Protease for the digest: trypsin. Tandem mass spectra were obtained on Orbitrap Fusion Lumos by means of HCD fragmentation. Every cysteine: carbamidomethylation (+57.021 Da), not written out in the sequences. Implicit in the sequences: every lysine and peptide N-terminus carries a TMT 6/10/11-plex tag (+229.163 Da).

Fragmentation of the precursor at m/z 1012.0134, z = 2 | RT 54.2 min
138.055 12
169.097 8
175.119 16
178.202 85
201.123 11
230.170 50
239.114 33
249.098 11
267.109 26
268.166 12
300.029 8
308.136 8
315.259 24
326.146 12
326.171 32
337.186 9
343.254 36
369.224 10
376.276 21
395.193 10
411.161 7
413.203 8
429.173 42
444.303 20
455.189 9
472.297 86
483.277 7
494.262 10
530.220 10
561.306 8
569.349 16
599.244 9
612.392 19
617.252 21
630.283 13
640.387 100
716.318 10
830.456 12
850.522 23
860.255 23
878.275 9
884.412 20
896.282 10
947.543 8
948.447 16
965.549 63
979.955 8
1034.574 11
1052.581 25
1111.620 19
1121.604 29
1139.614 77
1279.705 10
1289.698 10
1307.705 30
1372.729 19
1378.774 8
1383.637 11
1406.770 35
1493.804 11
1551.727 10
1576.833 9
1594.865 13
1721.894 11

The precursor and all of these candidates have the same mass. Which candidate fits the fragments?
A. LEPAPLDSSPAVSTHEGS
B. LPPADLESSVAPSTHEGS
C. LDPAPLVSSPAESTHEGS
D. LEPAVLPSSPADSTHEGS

Result: A, LEPAPLDSSPAVSTHEGS.

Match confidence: 99%
Assignments: 169.097 -> internal PA; 230.170 -> whole tag; 239.114 -> internal TH; 249.098 -> internal HE-H2O; 267.109 -> internal HE; 268.166 -> internal PAV; 308.136 -> internal STH-H2O; 315.259 -> a1; 326.146 -> internal STH; 326.171 -> internal PLD; 343.254 -> b1; 395.193 -> internal EPAP; 411.161 -> y4-H2O; 413.203 -> internal PLDS; 429.173 -> y4; 444.303 -> a2; 455.189 -> internal STHE; 472.297 -> b2; 494.262 -> internal PAPLD; 530.220 -> y5; 569.349 -> b3; 599.244 -> y6-H2O; 612.392 -> a4; 617.252 -> y6; 640.387 -> b4; 716.318 -> y7; 850.522 -> b6; 884.412 -> y9; 947.543 -> b7-H2O; 965.549 -> b7; 1034.574 -> b8-H2O; 1052.581 -> b8; 1111.620 -> a9; 1121.604 -> b9-H2O; 1139.614 -> b9; 1279.705 -> a11; 1289.698 -> b11-H2O; 1307.705 -> b11; 1378.774 -> a12; 1383.637 -> y14; 1406.770 -> b12; 1493.804 -> b13; 1551.727 -> y16; 1576.833 -> b14-H2O; 1594.865 -> b14